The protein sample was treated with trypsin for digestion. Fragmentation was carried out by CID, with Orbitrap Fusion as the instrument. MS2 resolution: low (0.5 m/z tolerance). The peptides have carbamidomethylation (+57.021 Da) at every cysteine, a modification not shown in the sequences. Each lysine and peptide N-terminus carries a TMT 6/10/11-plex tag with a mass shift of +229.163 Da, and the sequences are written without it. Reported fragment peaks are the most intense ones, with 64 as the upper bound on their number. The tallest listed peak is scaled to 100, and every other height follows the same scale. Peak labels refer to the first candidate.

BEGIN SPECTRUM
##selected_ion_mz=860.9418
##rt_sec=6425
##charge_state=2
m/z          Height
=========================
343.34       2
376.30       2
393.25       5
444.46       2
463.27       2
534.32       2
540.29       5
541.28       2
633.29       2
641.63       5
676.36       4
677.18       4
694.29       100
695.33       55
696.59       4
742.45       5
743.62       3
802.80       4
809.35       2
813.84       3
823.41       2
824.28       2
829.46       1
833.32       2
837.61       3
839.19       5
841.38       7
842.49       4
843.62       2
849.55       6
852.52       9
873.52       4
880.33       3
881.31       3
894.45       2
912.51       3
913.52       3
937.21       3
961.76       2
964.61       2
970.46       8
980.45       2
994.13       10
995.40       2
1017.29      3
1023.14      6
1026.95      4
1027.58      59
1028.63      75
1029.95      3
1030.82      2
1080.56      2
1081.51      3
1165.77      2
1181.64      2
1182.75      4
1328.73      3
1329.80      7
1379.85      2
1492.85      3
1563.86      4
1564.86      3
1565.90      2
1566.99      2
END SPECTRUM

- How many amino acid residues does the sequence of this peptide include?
  Peptide length = 13 residues.

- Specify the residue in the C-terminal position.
  Arginine (R).

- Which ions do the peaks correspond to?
    694.29 y6+
  1027.58 b7+
  695.33 y6+ isotope
  841.38 b5+
  540.29 b2+
  393.25 b1+
  742.45 b4+
  842.49 b5+ isotope
  676.36 y6-H2O+
  912.51 b6+
  880.33 y8+
  1328.73 y12+
  1080.56 y10+
  1181.64 y11+
  541.28 b2+ isotope

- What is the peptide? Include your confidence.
  YFTTVADPTFSSR
Certainty: 99%

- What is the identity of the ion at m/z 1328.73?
  For m/z 1328.73, the assignment is y12+: the last 12 residues (FTTVADPTFSSR), charge 1+.